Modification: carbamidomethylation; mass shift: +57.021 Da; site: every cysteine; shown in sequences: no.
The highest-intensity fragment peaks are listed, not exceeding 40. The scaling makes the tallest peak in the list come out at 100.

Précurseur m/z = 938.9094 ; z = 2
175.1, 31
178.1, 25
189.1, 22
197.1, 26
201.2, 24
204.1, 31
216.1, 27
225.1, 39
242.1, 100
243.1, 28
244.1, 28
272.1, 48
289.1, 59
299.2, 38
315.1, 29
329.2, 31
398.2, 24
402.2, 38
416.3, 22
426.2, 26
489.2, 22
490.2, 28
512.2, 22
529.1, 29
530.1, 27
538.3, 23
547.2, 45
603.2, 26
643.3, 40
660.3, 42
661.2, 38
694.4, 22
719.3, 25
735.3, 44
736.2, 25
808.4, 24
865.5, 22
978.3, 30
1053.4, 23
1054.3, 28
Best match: LQSSSASYGGGFGGGSCQLG
Chance of being right: 0.90
Also possible: none
Mods: only the fixed ones
Monoisotopic mass: 1875.8057 Da
Precursor mass error: -0.8 ppm
Backbone bonds with an ion: 6 of 19
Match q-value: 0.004
From protein: Keratin, type I cytoskeletal 13 (KRT13, P13646)
Protein positions: 5-24
Peak labels:
175.1, 31 (unknown)
178.1, 25 (unknown)
189.1, 22 (y2)
197.1, 26 (unknown)
201.2, 24 (unknown)
204.1, 31 (unknown)
216.1, 27 (unknown)
225.1, 39 (b2-NH3)
242.1, 100 (b2)
243.1, 28 (unknown)
244.1, 28 (unknown)
272.1, 48 (unknown)
289.1, 59 (unknown)
299.2, 38 (y3-H2O)
315.1, 29 (unknown)
329.2, 31 (b3)
398.2, 24 (b4-H2O)
402.2, 38 (unknown)
416.3, 22 (b4)
426.2, 26 (unknown)
489.2, 22 (unknown)
490.2, 28 (unknown)
512.2, 22 (unknown)
529.1, 29 (unknown)
530.1, 27 (unknown)
538.3, 23 (unknown)
547.2, 45 (unknown)
603.2, 26 (y6-H2O)
643.3, 40 (b7-H2O)
660.3, 42 (unknown)
661.2, 38 (unknown)
694.4, 22 (unknown)
719.3, 25 (unknown)
735.3, 44 (y8)
736.2, 25 (y8 M+1)
808.4, 24 (unknown)
865.5, 22 (y9-NH3)
978.3, 30 (unknown)
1053.4, 23 (y12)
1054.3, 28 (unknown)

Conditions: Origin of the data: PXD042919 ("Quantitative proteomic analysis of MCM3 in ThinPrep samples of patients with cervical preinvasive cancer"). Sample origin: Homo sapiens. The sample: material: cervical cytology cells (ThinPrep liquid-based sample); method: Orbitrap Fusion Lumos, DDA. Digestion of the proteins employed trypsin. Expect fragment mass errors of up to 0.5 m/z.